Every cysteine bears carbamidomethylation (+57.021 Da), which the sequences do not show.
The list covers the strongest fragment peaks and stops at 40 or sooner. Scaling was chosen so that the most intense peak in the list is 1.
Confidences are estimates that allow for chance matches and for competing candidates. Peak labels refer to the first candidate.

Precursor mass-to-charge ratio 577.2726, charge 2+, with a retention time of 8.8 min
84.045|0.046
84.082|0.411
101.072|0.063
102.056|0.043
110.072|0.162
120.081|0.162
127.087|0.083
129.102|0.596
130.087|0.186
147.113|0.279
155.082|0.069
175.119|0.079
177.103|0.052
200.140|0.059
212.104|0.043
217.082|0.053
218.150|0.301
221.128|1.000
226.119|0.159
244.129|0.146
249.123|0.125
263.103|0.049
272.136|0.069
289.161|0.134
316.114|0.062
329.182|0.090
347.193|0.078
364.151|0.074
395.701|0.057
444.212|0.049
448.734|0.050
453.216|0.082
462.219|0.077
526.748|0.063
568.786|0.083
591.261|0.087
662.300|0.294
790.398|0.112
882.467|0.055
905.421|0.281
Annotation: 147.113 [y1 +K] | 218.150 [y2 +A] | 347.193 [y3 +E] | 462.219 [y4 +D] | 591.261 [y5 +E] | 662.300 [y6 +A] | 790.398 [y7 +K] | 395.701 [y7++] | 905.421 [y8 +D] | 453.216 [y8++] | 526.748 [y9++ +F] | 249.123 [b2 +TF] | 364.151 [b3 +D] | 129.102 [y1-H2O] | 130.087 [y1-NH3] | 200.140 [y2-H2O] | 329.182 [y3-H2O] | 444.212 [y4-H2O] | 221.128 [a2] | 244.129 [DK internal] | 263.103 [FD internal] | 316.114 [AED internal] | 84.045 [immonium E-H2O] | 84.082 [immonium K-NH3] | 102.056 [immonium E] | 120.081 [immonium F]
Proposed peptide: TFDKAEDEAK
Certainty: high
Monoisotopic mass: 1152.5299 Da
Explained intensity: 81%
Backbone bonds with an ion: 9 of 9
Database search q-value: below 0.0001
Precursor neutral mass: 1152.531 Da
Order not shown by the fragments: none

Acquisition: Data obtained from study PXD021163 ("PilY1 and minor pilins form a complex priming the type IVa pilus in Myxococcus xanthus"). The specimen is from Myxococcus xanthus DK 1622. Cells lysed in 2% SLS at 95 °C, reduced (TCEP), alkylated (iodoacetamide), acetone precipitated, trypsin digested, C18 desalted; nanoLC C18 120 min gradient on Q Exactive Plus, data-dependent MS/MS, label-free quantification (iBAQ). Conditions of this sample: strain: DK1622 derivative. enzyme=trypsin.